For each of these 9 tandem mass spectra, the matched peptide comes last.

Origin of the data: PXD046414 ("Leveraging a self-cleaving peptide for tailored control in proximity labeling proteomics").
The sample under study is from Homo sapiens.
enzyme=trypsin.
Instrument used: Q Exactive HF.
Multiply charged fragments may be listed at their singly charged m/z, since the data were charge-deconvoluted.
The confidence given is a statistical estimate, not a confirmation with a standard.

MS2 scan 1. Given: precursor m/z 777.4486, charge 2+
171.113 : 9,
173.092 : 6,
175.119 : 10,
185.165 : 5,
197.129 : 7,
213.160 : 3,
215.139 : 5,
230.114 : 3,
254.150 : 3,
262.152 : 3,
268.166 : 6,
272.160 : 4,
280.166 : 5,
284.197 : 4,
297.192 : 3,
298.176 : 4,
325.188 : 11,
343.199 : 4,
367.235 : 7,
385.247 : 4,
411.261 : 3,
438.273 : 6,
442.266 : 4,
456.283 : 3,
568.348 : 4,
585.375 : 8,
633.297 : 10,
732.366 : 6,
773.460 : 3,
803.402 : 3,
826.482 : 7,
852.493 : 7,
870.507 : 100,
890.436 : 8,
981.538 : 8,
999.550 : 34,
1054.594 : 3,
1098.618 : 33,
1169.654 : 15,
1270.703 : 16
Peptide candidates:
1) GIITAVEPSTPTVLR 99%
Assigned peaks: 175.119 is y(1); 585.375 is y(5); 773.460 is y(7); 870.507 is y(8); 999.550 is y(9); 1098.618 is y(10); 1169.654 is y(11); 1270.703 is y(12); 171.113 is b(2); 284.197 is b(3); 385.247 is b(4); 456.283 is b(5); 568.348 is y(5)-NH3; 852.493 is y(8)-H2O; 981.538 is y(9)-H2O; 367.235 is b(4)-H2O; 438.273 is b(5)-H2O; 173.092 is int TA; 185.165 is int VL-CO; 197.129 is int IT-H2O; 213.160 is int VL; 215.139 is int IT; 254.150 is int TAV-H2O; 272.160 is int TAV; 280.166 is int PTV-H2O; 298.176 is int PTV; 411.261 is int PTVL

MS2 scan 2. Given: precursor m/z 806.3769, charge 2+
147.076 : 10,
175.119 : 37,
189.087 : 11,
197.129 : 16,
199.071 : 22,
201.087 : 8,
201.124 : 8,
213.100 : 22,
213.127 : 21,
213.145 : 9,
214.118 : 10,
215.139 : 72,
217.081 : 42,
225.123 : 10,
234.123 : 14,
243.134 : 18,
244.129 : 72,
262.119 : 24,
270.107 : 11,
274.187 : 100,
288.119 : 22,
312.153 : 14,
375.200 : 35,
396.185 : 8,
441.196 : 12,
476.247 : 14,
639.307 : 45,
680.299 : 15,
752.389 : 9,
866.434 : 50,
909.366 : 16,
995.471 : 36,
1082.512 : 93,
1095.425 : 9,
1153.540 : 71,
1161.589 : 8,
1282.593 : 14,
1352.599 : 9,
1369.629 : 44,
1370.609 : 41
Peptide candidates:
1) EISEASENIYSDVR 99%
Assigned peaks: 175.119 is y(1); 274.187 is y(2); 476.247 is y(4); 639.307 is y(5); 752.389 is y(6); 866.434 is y(7); 995.471 is y(8); 1082.512 is y(9); 1153.540 is y(10); 1282.593 is y(11); 1369.629 is y(12); 243.134 is b(2); 1352.599 is y(12)-NH3; 225.123 is b(2)-H2O; 312.153 is b(3)-H2O; 441.196 is b(4)-H2O; 215.139 is a(2); 189.087 is int SE-CO; 199.071 is int SE-H2O; 201.087 is int EA; 201.124 is int IS; 217.081 is int SE; 270.107 is int SEA-H2O; 288.119 is int SEA

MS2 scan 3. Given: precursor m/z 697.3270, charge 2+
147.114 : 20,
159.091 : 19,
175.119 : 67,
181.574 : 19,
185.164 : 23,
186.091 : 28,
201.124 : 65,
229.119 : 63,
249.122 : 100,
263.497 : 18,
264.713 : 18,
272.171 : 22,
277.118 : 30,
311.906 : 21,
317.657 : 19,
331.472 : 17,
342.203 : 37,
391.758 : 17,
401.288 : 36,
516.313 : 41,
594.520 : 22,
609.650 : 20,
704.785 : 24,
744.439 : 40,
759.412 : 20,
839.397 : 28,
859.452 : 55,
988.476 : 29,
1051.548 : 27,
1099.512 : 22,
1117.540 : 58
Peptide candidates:
1) FEEEDLDDILR 99%
Assigned peaks: 175.119 is y(1); 401.288 is y(3); 516.313 is y(4); 859.452 is y(7); 1117.540 is y(9); 277.118 is b(2); 249.122 is a(2); 201.124 is int DL-CO; 229.119 is int DL; 342.203 is int DIL

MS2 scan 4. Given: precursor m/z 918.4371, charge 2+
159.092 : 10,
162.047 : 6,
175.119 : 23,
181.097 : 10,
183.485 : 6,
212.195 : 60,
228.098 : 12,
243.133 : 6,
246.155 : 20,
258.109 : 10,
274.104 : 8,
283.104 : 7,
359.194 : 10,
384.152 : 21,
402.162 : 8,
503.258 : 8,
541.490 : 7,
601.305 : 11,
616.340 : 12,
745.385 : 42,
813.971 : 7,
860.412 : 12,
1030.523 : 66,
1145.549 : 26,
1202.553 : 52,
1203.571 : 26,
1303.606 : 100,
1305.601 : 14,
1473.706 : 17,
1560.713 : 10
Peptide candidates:
1) SSTSGITGDIGDELQEAR 99%
Assigned peaks: 175.119 is y(1); 246.155 is y(2); 503.258 is y(4); 616.340 is y(5); 745.385 is y(6); 860.412 is y(7); 1030.523 is y(9); 1145.549 is y(10); 1202.553 is y(11); 1303.606 is y(12); 1473.706 is y(14); 258.109 is b(3)-H2O; 402.162 is b(5)-H2O; 243.133 is int EL; 274.104 is int TGD; 359.194 is int TSGI

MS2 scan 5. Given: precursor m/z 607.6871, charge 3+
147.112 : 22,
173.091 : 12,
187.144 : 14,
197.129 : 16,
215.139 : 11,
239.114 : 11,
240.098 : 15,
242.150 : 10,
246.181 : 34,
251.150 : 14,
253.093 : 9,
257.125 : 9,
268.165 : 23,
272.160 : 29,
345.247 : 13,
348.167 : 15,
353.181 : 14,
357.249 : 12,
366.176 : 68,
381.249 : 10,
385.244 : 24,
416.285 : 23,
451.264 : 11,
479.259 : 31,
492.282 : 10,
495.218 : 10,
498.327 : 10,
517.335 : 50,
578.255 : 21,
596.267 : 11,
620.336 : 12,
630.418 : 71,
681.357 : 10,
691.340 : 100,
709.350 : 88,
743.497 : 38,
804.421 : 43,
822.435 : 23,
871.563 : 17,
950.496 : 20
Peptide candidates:
1) IDHLETIQQLLTAVVK 99%
Assigned peaks: 147.112 is y(1); 246.181 is y(2); 345.247 is y(3); 416.285 is y(4); 517.335 is y(5); 630.418 is y(6); 743.497 is y(7); 871.563 is y(8); 366.176 is b(3); 479.259 is b(4); 709.350 is b(6); 822.435 is b(7); 950.496 is b(8); 348.167 is b(3)-H2O; 691.340 is b(6)-H2O; 804.421 is b(7)-H2O; 451.264 is a(4); 681.357 is a(6); 173.091 is int TA; 187.144 is int TI-CO; 197.129 is int TI-H2O; 215.139 is int TI; 242.150 is int IQ; 251.150 is int HL; 253.093 is int DH; 257.125 is int QQ; 272.160 is int TAV; 385.244 is int LTAV; 495.218 is int DHLE

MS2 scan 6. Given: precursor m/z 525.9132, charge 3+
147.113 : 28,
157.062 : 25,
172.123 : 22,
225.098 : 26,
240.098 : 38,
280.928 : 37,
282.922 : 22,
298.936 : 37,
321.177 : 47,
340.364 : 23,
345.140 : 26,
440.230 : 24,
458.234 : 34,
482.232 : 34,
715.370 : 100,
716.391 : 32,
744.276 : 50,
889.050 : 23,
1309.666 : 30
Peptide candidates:
1) QESSQSDVGSLHSSK 90%
Assigned peaks: 147.113 is y(1); 321.177 is y(3); 458.234 is y(4); 715.370 is y(7); 345.140 is b(3); 440.230 is y(4)-H2O; 240.098 is b(2)-H2O; 744.276 is b(7)-H2O; 225.098 is int HS

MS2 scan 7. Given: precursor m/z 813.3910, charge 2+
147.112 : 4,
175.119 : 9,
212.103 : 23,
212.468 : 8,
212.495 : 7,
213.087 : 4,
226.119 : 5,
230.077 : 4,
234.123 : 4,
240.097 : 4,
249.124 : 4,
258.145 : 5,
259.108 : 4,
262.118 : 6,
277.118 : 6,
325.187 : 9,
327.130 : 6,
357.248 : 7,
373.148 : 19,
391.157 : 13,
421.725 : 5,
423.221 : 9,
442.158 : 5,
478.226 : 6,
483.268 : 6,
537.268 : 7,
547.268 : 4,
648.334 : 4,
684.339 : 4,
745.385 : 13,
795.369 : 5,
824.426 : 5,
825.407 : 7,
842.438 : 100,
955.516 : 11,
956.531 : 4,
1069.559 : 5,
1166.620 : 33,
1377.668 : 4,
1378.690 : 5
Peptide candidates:
1) ETNDPNLPPAVSSER 99%
Assigned peaks: 175.119 is y(1); 478.226 is y(4); 648.334 is y(6); 745.385 is y(7); 842.438 is y(8); 421.725 is y(8)++; 955.516 is y(9); 1069.559 is y(10); 1166.620 is y(11); 824.426 is y(8)-H2O; 825.407 is y(8)-NH3; 1377.668 is y(13)-H2O; 213.087 is b(2)-H2O; 327.130 is b(3)-H2O; 442.158 is b(4)-H2O; 212.103 is int PN; 230.077 is int ND; 258.145 is int AVS; 325.187 is int PNL

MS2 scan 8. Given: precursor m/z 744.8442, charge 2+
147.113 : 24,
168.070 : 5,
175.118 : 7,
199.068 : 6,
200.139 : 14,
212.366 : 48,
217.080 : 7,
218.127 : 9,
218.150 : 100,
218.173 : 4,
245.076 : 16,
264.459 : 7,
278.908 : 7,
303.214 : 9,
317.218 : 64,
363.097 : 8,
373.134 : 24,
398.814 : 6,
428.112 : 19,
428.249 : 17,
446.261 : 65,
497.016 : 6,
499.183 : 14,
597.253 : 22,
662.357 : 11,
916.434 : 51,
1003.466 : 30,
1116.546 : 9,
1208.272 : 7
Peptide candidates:
1) DEQLSPEEEEKR 99%
Assigned peaks: 175.118 is y(1); 303.214 is y(2); 916.434 is y(7); 1003.466 is y(8); 1116.546 is y(9); 245.076 is b(2); 373.134 is b(3); 217.080 is a(2)

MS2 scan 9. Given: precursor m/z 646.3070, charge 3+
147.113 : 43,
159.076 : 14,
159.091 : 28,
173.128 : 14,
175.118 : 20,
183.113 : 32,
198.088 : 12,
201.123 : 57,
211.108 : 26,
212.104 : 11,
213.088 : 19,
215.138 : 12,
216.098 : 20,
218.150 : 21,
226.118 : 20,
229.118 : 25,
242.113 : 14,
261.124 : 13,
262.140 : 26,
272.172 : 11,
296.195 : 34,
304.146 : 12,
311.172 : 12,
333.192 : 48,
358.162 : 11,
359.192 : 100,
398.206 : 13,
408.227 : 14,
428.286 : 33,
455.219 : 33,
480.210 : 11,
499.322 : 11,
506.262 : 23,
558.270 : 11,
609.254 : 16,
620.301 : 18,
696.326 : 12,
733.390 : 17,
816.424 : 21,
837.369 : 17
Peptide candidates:
1) TPQQTSASQQM(+15.99)LNFPDK 90%
Assigned peaks: 147.113 is y(1); 262.140 is y(2); 359.192 is y(3); 506.262 is y(4); 620.301 is y(5); 733.390 is y(6); 455.219 is b(4); 816.424 is y(7)-CH4SO; 696.326 is b(7)-H2O